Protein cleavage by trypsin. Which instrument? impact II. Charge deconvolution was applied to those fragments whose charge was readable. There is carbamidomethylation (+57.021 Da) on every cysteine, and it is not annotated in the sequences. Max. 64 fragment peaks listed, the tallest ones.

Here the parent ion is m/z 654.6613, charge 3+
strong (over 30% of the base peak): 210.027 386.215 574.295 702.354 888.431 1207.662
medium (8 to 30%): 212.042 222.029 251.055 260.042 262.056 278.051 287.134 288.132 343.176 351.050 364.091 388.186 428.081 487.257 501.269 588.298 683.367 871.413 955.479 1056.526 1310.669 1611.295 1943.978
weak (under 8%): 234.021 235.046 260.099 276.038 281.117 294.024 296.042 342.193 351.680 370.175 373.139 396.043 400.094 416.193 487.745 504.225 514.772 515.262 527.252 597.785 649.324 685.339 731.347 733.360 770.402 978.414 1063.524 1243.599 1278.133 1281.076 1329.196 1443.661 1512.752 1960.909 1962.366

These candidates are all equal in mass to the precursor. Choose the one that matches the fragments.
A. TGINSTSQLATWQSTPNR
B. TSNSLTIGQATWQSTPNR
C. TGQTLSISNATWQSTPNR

Option: C; peptide: TGQTLSISNATWQSTPNR. The number of matched b and y ions is 6 for A, 6 for B and 11 for C.

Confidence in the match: almost certain, 99%
Peaks accounted for: y3 at 386.215, y4 at 487.257, y5 at 574.295, y6 at 702.354, y6++ at 351.680, y7 at 888.431, y13++ at 731.347, b3 at 287.134, b4 at 388.186, b5 at 501.269, b6 at 588.298, y7-NH3 at 871.413, b4-H2O at 370.175, b7-H2O at 683.367, b8-H2O at 770.402, b10-H2O at 955.479, b11-H2O at 1056.526, b12-NH3 at 1243.599, int. TW at 288.132, int. TWQ at 416.193